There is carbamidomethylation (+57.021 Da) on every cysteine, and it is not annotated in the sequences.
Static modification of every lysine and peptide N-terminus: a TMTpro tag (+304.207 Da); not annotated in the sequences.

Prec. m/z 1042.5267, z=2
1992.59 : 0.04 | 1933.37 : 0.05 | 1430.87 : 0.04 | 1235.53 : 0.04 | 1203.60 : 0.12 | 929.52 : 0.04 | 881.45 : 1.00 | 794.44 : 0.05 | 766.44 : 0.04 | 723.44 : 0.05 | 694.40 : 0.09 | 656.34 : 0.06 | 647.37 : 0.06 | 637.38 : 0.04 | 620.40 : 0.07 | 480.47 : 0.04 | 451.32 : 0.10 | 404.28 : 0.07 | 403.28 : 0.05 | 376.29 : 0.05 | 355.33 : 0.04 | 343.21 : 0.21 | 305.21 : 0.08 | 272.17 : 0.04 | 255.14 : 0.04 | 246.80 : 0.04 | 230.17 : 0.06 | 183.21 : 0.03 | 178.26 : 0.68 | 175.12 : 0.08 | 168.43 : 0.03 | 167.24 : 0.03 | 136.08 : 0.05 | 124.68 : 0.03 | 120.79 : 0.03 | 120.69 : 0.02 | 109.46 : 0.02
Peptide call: VGGEFFFDPQPTDAPR
Reliability: 0.99
Formula: C90[13C]7H139N21[15N]2O28
Cleavages seen: 8 of 15
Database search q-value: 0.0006
Taxon: Mus musculus
Neutral mass: 2083.039 Da
Stretches of unproven order: G2-E4, F6-D8, P9-Q10, P11-D13
Ion assignments:
175.12	y1
272.17	y2
343.21	y3
656.34	y6
881.45	y8
404.28	b1
647.37	b4
794.44	b5
1203.60	b8
255.14	y2-NH3
376.29	a1
766.44	a5
305.21	tag ion

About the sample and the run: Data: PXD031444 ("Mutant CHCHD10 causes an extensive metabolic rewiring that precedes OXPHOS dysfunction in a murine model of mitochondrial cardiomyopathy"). The material is from Mus musculus. Sample conditions: material: heart. The proteins underwent trypsin digestion. The measurements used Orbitrap Fusion Lumos as the mass spectrometer and HCD for fragmentation.